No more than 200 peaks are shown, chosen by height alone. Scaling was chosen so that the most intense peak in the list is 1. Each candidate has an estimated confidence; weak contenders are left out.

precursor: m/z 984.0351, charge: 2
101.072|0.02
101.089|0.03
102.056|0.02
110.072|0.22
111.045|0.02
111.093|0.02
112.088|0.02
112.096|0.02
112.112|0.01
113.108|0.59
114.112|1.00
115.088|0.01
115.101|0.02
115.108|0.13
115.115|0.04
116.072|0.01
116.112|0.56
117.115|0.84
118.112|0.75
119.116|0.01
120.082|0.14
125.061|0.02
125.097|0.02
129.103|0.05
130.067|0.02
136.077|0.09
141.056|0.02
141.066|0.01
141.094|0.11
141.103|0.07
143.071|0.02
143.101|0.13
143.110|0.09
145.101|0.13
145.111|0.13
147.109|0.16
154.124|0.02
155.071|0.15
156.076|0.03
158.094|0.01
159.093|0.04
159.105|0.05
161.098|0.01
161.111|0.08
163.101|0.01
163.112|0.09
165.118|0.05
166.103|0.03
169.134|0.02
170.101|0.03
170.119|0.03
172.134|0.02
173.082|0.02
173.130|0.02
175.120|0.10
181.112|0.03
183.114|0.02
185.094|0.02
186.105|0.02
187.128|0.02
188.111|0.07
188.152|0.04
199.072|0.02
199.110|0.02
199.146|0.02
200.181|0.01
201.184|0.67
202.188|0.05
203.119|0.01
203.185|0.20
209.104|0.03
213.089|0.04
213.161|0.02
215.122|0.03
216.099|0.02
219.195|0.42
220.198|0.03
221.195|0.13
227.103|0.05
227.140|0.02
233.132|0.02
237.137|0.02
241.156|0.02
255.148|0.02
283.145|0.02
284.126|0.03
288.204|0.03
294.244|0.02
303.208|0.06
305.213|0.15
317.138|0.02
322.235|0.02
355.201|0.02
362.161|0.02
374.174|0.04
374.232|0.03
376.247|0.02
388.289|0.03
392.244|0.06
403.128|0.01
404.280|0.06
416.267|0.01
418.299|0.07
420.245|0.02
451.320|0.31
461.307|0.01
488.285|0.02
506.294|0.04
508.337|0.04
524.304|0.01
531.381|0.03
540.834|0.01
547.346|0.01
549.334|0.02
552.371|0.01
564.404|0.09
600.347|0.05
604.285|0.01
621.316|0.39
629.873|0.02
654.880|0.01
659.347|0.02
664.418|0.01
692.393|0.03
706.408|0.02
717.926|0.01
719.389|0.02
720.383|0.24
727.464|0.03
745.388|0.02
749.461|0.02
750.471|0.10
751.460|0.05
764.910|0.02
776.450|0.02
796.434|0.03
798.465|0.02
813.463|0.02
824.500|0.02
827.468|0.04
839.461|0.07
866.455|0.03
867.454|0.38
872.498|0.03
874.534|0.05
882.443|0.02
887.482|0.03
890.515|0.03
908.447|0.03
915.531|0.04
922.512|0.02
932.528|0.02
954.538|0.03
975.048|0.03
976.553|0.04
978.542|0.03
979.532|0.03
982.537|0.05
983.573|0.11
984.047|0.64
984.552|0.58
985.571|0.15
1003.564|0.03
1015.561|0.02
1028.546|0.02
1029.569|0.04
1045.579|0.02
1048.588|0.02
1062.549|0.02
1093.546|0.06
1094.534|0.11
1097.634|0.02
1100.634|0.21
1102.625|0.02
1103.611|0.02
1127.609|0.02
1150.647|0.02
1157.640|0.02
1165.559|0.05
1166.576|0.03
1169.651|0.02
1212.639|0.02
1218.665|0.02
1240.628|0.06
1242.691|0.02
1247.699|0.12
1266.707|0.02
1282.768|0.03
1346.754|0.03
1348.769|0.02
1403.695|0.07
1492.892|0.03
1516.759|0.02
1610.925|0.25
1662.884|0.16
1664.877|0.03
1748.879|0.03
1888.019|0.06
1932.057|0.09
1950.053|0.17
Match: (+304.21)-SNDVFPEFYLK(+304.21) (confidence 99%)
Mods: an iTRAQ 8-plex tag on the N-terminus and an iTRAQ 8-plex tag on K11 | Elemental formula: C79[13C]14H139N19[15N]2O25 | Calculated mass: 1966.0661 Da | Precursor error: -5.3 ppm | Share of listed intensity explained: 50% | Backbone bonds with an ion: 10 of 10 | Protein match: Collagen alpha-3(VI) chain (COL6A3, P12111) | Observed mass: 1966.056 Da | Cleavage: one end was not made by the enzyme | Residues whose order the peaks leave open: none
Explained peaks: 102.056 = immonium E, 113.108 = reporter ion, 114.112 = reporter ion, 115.108 = reporter ion, 115.115 = reporter ion, 116.112 = reporter ion, 117.115 = reporter ion, 118.112 = reporter ion, 119.116 = reporter ion, 136.077 = immonium Y, 305.213 = intact tag, 374.174 = int. FPE, 392.244 = b1, 451.320 = y1, 488.285 = b2-H2O, 506.294 = b2, 564.404 = y2, 604.285 = b3-NH3, 621.316 = b3, 692.393 = a4, 720.383 = b4, 727.464 = y3, 839.461 = a5, 867.454 = b5, 874.534 = y4, 975.048 = precursor-H2O^2, 984.047 = precursor^2, 984.552 = precursor^2 iso1, 1003.564 = y5, 1093.546 = b7, 1100.634 = y6, 1240.628 = b8, 1247.699 = y7, 1346.754 = y8, 1403.695 = b9, 1516.759 = b10

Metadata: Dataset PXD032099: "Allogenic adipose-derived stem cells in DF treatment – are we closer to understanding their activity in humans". Sample origin: Homo sapiens. Sample conditions: material: wound scraping; clinical group: neuropathic diabetic foot ulcer. The proteins were cleaved with trypsin. The measurements were made on Q Exactive. Multiply charged fragments may be listed at their singly charged m/z, since the data were charge-deconvoluted.